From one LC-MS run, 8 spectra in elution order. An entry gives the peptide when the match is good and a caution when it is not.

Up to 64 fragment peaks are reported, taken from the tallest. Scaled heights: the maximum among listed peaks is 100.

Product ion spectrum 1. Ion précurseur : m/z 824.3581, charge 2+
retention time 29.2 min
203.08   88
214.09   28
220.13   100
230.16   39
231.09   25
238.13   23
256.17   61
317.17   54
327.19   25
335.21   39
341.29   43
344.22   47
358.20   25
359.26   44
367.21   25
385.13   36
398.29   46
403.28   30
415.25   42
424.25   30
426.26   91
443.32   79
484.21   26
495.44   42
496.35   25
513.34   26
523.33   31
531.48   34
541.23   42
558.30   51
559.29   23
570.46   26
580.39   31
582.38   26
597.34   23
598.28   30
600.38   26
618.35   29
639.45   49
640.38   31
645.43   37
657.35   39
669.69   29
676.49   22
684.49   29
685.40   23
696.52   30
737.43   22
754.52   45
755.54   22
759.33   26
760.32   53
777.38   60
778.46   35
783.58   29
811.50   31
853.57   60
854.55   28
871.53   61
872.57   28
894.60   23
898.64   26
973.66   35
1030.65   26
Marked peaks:
* 220.13 = y2
* 256.17 = b3-H2O
* 871.53 = b9
* 777.38 = y8
* 657.35 = b7-H2O
* 335.21 = y3
* 973.66 = y10
* 778.46 = y8 isotope
* 531.48 = b5
* 403.28 = b4
* 618.35 = b6
* 872.57 = b9 isotope
* 1030.65 = y11
* 600.38 = b6-H2O
* 513.34 = b5-H2O
* 759.33 = y8-H2O
Possible sequences:
#1 ATTEQSGPVGGDNVDSN - 90%
PTMs: none; Elemental formula: C64H102N20O31; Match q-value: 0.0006; Observed mass: 1646.702 Da

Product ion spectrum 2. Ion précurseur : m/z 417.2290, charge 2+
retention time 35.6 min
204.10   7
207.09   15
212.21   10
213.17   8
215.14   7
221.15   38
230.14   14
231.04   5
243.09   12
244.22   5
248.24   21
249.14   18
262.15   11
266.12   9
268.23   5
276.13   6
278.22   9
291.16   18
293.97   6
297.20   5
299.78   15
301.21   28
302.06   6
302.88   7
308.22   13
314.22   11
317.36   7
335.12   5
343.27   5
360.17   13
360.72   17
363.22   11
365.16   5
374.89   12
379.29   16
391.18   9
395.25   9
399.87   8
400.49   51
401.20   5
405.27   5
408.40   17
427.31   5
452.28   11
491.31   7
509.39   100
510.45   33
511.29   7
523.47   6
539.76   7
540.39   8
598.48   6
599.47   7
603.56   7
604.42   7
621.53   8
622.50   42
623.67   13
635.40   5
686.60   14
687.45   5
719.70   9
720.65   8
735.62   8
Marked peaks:
* 509.39 = y5
* 622.50 = y6
* 510.45 = y5 isotope
* 248.24 = y2
* 408.40 = parent-H2O^2
* 230.14 = y2-H2O
* 308.22 = b3-NH3
* 623.67 = y6 isotope
* 452.28 = y4
* 212.21 = b2
* 395.25 = y3
* 491.31 = y5-H2O
* 604.42 = y6-H2O
* 297.20 = a3
* 365.16 = b4-NH3
Possible sequences:
#1 NPLGGFTK - 99%
PTMs: none; Elemental formula: C38H60N10O11; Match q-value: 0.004; Observed mass: 832.443 Da

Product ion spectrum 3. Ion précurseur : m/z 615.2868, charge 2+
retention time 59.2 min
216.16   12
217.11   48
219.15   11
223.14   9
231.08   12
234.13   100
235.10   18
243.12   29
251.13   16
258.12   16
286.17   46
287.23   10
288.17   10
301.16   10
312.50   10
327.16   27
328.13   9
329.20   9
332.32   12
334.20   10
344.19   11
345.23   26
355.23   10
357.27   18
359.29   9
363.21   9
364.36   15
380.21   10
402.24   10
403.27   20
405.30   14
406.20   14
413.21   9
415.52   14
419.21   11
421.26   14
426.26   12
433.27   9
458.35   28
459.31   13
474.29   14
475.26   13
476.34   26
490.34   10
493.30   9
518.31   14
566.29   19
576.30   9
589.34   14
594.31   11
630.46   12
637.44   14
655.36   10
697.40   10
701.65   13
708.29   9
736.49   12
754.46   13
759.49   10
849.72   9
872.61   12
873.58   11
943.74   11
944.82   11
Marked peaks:
* 234.13 = y2
* 217.11 = y2-NH3
* 286.17 = b3
* 458.35 = y4-H2O
* 476.34 = y4
* 345.23 = y3-H2O
* 357.27 = b4
* 754.46 = b7
* 216.16 = y2-H2O
* 363.21 = y3
Possible sequences:
#1 VADAFSYLETN - 98%
PTMs: none; Elemental formula: C55H80N12O20; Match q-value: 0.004; Observed mass: 1228.559 Da

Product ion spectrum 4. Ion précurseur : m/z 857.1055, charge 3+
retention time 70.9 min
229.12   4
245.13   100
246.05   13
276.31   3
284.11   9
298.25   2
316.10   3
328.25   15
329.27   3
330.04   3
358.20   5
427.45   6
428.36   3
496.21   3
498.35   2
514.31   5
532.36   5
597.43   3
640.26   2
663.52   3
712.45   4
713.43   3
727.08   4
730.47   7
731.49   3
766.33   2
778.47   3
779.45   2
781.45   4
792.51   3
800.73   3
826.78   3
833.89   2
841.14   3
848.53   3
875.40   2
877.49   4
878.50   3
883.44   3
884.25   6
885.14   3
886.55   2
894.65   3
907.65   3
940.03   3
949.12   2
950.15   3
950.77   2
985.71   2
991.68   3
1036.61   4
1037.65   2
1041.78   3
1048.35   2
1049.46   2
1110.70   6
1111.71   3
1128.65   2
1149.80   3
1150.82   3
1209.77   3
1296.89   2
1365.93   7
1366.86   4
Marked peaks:
* 245.13 = y2
* 328.25 = b3
* 730.47 = b7
* 358.20 = y3
* 514.31 = b5
* 883.44 = b17^2
* 731.49 = b7 isotope
* 663.52 = b13^2
* 597.43 = b6-H2O
* 940.03 = b18^2
Possible sequences:
#1 VVEVSTDPSAPSRPVDELFSVIPE - 90%
PTMs: none; Elemental formula: C114H181N27O40; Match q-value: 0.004; Observed mass: 2568.295 Da

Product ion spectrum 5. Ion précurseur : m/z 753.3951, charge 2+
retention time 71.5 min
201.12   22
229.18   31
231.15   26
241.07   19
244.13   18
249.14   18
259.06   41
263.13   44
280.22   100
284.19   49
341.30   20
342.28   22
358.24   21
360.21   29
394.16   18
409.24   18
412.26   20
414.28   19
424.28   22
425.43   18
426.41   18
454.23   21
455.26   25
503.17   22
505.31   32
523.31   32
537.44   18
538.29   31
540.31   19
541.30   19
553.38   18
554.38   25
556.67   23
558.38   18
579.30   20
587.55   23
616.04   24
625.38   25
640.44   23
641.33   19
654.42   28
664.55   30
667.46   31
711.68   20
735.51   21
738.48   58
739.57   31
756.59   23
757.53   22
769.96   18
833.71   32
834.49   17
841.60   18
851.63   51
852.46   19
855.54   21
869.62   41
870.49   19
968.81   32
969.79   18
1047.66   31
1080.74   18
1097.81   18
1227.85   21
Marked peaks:
* 280.22 = y2
* 738.48 = b9-H2O
* 851.63 = b10-H2O
* 284.19 = b3
* 869.62 = b10
* 968.81 = b11
* 538.29 = y4
* 739.57 = b9-H2O isotope
* 756.59 = b9
* 454.23 = b5
* 870.49 = b10 isotope
* 852.46 = b10-H2O isotope
* 537.44 = b6-H2O
* 969.79 = b11 isotope
* 409.24 = y3
* 1097.81 = b12
Possible sequences:
#1 LGILGTGGSIVEEFN - 99%
PTMs: none; Elemental formula: C67H108N16O23; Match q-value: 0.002; Observed mass: 1504.776 Da

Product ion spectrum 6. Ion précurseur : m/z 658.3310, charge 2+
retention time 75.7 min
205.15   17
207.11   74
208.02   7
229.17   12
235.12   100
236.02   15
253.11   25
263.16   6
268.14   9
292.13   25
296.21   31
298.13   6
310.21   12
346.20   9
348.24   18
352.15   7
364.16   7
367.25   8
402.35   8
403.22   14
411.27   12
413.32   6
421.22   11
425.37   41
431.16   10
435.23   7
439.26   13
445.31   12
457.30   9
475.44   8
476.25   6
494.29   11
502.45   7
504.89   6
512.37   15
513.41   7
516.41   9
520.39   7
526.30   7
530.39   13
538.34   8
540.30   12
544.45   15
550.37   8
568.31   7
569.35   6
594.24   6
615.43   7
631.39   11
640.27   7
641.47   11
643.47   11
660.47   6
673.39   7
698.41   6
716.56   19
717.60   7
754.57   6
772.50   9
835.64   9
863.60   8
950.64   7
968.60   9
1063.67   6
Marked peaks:
* 235.12 = b2
* 207.11 = a2
* 253.11 = y2
* 292.13 = y3-H2O
* 348.24 = b3
* 544.45 = b5 or y5
* 439.26 = y4-H2O
* 445.31 = b4
* 310.21 = y3
* 643.47 = b6
* 516.41 = a5
* 968.60 = y9
* 772.50 = b7 or y7
* 457.30 = y4
* 615.43 = a6
* 673.39 = y6
* 950.64 = y9-H2O
* 754.57 = b7-H2O
Possible sequences:
#1 AYLPVVESFGFS - 99%
PTMs: none; Elemental formula: C64H90N12O18; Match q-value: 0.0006; Observed mass: 1314.647 Da

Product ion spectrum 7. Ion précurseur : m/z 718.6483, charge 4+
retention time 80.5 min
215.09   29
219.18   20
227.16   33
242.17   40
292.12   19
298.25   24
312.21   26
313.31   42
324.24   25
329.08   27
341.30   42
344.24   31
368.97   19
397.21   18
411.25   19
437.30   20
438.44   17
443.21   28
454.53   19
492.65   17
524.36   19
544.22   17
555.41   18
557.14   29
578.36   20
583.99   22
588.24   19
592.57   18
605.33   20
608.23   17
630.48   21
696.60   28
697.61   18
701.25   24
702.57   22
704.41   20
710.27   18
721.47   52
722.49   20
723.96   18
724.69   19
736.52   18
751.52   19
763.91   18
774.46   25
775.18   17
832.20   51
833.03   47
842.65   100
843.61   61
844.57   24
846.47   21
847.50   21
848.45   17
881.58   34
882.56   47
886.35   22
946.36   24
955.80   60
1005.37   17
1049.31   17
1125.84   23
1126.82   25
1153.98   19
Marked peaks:
* 842.65 = y7
* 843.61 = y7 isotope
* 955.80 = y8
* 832.20 = y15^2
* 341.30 = b4
* 242.17 = b3
* 881.58 = y16^2
* 774.46 = y14^2
* 1125.84 = y10
* 846.47 = b9-H2O
* 630.48 = y5
* 588.24 = y16^3
* 723.96 = y13^2
Possible sequences:
#1 AIGVPEPLSVFVDTYGTGLIPDKEILK - 90%
PTMs: none; Elemental formula: C134H215N29O40; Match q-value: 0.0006; Observed mass: 2870.564 Da

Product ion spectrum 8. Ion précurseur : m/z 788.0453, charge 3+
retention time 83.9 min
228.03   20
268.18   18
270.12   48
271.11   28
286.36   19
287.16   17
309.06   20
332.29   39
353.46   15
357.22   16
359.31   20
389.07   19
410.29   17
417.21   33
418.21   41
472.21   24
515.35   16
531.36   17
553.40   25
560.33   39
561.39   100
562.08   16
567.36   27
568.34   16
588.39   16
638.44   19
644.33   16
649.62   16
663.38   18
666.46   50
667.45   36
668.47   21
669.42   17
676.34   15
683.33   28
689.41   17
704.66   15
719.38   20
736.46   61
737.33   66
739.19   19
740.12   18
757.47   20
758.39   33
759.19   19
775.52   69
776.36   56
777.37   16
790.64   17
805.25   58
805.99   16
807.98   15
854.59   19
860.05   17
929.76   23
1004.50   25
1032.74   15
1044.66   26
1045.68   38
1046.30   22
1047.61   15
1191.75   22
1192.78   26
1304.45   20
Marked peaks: none made
Possible sequences: unidentified
Observed mass: 2361.114 Da

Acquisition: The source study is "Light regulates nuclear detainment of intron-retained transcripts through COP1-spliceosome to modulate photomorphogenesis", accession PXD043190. This one is from Arabidopsis thaliana. Sample conditions: genotype: DCS4 overexpression (Flag tag); treatment: immunoprecipitation bait DCS4 (Flag tag). Proteins were cut into peptides with trypsin. The instrument in this experiment was Orbitrap Fusion; ions were fragmented by HCD. Expect fragment mass errors of up to 0.5 m/z.